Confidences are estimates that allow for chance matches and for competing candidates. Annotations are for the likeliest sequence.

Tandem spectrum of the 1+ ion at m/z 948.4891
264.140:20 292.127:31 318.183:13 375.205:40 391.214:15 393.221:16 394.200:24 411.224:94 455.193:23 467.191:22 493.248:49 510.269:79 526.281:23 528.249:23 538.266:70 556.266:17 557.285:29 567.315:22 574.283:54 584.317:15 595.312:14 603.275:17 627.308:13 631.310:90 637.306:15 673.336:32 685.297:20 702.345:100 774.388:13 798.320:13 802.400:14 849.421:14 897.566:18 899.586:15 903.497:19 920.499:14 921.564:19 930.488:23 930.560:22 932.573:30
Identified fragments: 292.127 [int. AGY] | 318.183 [b3] | 375.205 [b4] | 411.224 [y3] | 455.193 [int. AGYY] | 510.269 [a5] | 538.266 [b5] | 556.266 [y4-H2O] | 574.283 [y4] | 631.310 [y5] | 702.345 [y6] | 849.421 [y7] | 930.488 [parent-H2O]
Suggested sequence: VFAGYYTK
Assignment confidence: 99%
Calculated mass: 947.4753 Da
Precursor error: +6.9 ppm
Organism: Homo sapiens
Residues whose order the peaks leave open: Y6-K8

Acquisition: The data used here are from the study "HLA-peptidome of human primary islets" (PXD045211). Species sampled: Homo sapiens. Experimental condition: material: pancreatic islets; clinical group: non-diabetic donor; treatment: none (untreated); extract: HLA class I-bound peptides (W6/32 immunoprecipitation). These peptides were analyzed without prior protease digestion. Note that the instrument was timsTOF SCP.